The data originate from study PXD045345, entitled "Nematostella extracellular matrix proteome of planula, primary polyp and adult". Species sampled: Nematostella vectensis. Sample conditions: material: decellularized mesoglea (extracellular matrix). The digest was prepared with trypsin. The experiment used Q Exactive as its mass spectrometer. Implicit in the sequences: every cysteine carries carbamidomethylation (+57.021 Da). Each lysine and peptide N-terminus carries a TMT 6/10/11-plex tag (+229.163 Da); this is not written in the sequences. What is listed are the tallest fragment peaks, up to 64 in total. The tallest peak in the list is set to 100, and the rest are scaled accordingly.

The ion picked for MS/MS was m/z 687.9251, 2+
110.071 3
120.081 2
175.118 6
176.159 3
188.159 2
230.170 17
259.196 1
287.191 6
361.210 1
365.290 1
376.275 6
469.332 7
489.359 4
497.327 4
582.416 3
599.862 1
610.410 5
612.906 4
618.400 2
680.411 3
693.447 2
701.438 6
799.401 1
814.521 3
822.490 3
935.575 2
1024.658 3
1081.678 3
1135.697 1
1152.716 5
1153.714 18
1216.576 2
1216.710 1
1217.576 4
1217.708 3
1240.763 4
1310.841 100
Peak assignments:
m/z 376.275: y1
m/z 489.359: y2
m/z 618.400: y3
m/z 287.191: b1
m/z 497.327: b3
m/z 610.410: b4
m/z 701.438: y4-CH4SO
m/z 814.521: y5-CH4SO
m/z 1024.658: y7-CH4SO
m/z 693.447: b5-CH4SO
m/z 822.490: b6-CH4SO
m/z 935.575: b7-CH4SO
m/z 259.196: a1
m/z 469.332: a3
m/z 582.416: a4
m/z 230.170: tag ion
Rank 1: GPILM[Oxidation]ELK, 90%
Modifications: oxidation on M5
Matched intensity: 31%
Species: Nematostella vectensis
Precursor neutral mass: 1373.836 Da
Residues the ladder does not order: P2-I3